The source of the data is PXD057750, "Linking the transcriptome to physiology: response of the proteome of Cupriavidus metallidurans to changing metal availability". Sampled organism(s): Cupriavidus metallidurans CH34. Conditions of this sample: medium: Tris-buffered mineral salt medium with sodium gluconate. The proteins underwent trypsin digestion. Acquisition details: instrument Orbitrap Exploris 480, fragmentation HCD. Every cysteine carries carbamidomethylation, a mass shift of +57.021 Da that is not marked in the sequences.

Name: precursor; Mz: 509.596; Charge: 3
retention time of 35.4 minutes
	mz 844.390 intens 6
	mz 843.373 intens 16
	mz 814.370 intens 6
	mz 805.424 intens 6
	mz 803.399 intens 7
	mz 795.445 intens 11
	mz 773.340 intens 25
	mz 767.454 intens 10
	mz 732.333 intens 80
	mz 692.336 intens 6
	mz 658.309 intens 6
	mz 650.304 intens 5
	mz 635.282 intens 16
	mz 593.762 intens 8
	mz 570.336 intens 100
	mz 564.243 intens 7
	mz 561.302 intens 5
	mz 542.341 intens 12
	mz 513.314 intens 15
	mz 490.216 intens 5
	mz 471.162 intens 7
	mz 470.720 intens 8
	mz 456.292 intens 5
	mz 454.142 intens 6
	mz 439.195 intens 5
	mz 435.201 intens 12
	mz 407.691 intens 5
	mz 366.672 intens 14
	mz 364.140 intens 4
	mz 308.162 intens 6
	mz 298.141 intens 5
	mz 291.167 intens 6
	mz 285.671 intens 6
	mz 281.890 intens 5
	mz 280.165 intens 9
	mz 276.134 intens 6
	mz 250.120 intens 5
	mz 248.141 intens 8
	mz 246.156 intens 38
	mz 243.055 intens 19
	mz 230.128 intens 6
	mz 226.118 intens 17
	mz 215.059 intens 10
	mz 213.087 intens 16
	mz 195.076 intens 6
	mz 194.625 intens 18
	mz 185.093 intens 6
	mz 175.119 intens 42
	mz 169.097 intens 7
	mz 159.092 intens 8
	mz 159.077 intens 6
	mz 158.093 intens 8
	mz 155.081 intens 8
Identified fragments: 155.081 is int GP; 158.093 is y1-17; 169.097 is int PA; 175.119 is y1; 226.118 is int PQ; 285.671 is b6^2+; 298.141 is int PAE; 366.672 is y6^2+; 435.201 is y3; 456.292 is b4; 513.314 is b5; 542.341 is a6; 564.243 is y4; 570.336 is b6; 635.282 is y5; 732.333 is y6; 767.454 is a8; 795.445 is b8; 843.373 is y7-17
Proposed sequence: RVTVGGPQPAEMER
Chance of being right: 99%
Not ruled out: none in contention
PTMs: none; Elemental formula: C63H107N21O21S; Calculated mass: 1525.7671 Da; Cleavages seen: 8 of 13; Source protein: argininosuccinate lyase (argH, Q1LEA9); Organism: Cupriavidus metallidurans; Order taken from the database: R1-V4, P7-Q8, M12-E13